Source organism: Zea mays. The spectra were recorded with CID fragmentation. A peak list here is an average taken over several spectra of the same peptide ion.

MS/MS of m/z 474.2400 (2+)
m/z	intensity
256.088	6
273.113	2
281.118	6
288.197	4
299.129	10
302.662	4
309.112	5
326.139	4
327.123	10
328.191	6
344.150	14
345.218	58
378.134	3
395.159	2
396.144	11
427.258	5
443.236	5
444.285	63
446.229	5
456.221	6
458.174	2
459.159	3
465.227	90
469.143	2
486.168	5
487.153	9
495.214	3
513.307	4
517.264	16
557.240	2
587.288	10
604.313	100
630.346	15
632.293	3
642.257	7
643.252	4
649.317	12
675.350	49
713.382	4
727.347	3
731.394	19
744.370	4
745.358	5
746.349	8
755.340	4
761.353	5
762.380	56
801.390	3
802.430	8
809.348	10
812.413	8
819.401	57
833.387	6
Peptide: QGSAC[+57.0215]VGLR (99%)
Molecular formula: C37H66N14O13S
Monoisotopic mass: 946.4654 Da
Matched intensity: 76%
Assignments:
604.313	y5
465.227	prec-H2O²⁺
444.285	y4
345.218	y3
819.401	y8
762.380	y7
675.350	y6
344.150	b4
327.123	b4-NH3
587.288	y5-NH3
487.153	b5-NH3
642.257	b7-H2O
256.088	b3-NH3
328.191	y3-NH3
427.258	y4-NH3
486.168	b5-H2O
745.358	y7-NH3
326.139	b4-H2O
755.340	b8-H2O
643.252	b7-H2O 13C
288.197	y2
302.662	y5²⁺
744.370	y7-H2O
801.390	y8-H2O
273.113	b3